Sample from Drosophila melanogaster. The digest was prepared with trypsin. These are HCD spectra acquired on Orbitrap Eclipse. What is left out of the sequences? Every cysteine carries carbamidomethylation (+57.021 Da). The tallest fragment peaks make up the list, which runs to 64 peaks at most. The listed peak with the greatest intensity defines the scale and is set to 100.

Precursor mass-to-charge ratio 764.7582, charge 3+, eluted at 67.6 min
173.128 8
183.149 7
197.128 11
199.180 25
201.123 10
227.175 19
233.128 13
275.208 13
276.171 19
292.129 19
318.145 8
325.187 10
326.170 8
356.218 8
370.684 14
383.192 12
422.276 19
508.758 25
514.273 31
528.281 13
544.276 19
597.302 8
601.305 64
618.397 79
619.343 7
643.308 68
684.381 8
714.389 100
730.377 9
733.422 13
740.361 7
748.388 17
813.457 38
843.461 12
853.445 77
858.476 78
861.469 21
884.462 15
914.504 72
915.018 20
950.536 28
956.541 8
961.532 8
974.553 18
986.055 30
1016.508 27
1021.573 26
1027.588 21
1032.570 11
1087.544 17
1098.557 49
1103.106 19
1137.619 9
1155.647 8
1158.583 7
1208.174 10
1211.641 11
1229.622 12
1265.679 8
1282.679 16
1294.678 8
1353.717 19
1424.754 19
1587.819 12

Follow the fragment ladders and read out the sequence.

The precursor has m/z 764.7582 and charge 3+, which gives a neutral mass of 2291.253 Da.

y series, C-terminal residue first, counted from water plus a proton (19.018):
y? 514.273: +495.255 = a gap (residues unknown)
y? 601.305: +87.032 = S
y? 714.389: +113.084 = L/I
y? 813.457: +99.068 = V
y? 914.504: +101.047 = T
y? 1027.588: +113.084 = L/I
y? 1155.647: +128.059 = Q
Last y -> MH+ (whole peptide): 1136.61 = a gap (residues unknown)

b ions in order from the N-terminus, measured from a proton (1.007):
b2 227.175: +226.168 = maybe L/I + L/I
b3 356.218: +129.043 = E
b? 748.388: +392.170 = a gap (residues unknown)
b? 861.469: +113.081 = L/I
b? 974.553: +113.084 = L/I
b? 1137.619: +163.066 = Y
b? 1265.679: +128.060 = Q

Partial sequence: {226.168}E{392.170}LLYQLTVLS{495.255}. Read L as L or I.

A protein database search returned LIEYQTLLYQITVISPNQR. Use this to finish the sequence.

LI weighs 226.168, for the gap of 226.168.
YQT weighs 392.170, for the gap of 392.170.
PNQR weighs 495.255, for the gap of 495.255.
The whole peptide comes to 2291.253 Da, against 2291.253 measured.

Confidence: confident
Fragment ions: y6 714.389, y8 914.504, y5 601.305, y7 813.457, y4 514.273, a2 199.180, b7 861.469, y9 1027.588, b2 227.175, b8 974.553, b6 748.388, b7-18 843.461, b9 1137.619, b6-18 730.377, b3 356.218, b10 1265.679, y10 1155.647, b8-18 956.541